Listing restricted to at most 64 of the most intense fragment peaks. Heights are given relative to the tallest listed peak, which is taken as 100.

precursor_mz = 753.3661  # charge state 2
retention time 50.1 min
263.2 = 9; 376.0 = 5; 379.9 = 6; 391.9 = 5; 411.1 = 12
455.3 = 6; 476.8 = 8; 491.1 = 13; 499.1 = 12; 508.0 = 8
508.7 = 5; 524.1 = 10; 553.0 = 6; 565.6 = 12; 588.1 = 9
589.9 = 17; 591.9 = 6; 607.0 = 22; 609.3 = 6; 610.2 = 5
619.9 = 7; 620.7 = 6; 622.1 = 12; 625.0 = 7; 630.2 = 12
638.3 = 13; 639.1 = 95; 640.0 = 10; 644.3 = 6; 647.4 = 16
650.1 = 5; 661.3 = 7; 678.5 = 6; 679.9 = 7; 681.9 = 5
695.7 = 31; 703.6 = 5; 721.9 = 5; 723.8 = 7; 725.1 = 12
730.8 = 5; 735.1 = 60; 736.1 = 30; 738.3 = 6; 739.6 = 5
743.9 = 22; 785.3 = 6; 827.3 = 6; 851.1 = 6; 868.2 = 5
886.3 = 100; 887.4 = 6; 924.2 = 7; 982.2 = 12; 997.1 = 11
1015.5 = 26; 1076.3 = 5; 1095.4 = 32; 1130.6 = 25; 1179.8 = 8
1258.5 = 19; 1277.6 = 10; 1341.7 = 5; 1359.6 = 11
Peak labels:
411.1 y3 +YTK
524.1 y4 +I
661.3 y5 +H
886.3 y7 +PQ
1015.5 y8 +E
1130.6 y9 +D
565.6 y9(2+)
1277.6 y10 +F
639.1 y10(2+)
695.7 y11(2+) +I
376.0 b3 +DIF
491.1 b4 +D
982.2 b8
1095.4 b9 +I
1258.5 b10 +Y
1359.6 b11 +T
644.3 y5-NH3
827.3 b7-H2O
1341.7 b11-H2O
887.4 y7 iso1
Call: DIFDEPQHIYTK - firm
PTMs: none
Formula: C69H100N16O22
Monoisotopic mass: 1504.7198 Da
Mass error: -1.4 ppm
Intensity explained: 50%
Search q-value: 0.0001
Order taken from the database: P6-Q7

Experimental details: The proteins were cleaved with trypsin. The fragmentation method was CID, and the measurements were made on Orbitrap Fusion Lumos. Fragment m/z values are accurate only to about 0.5.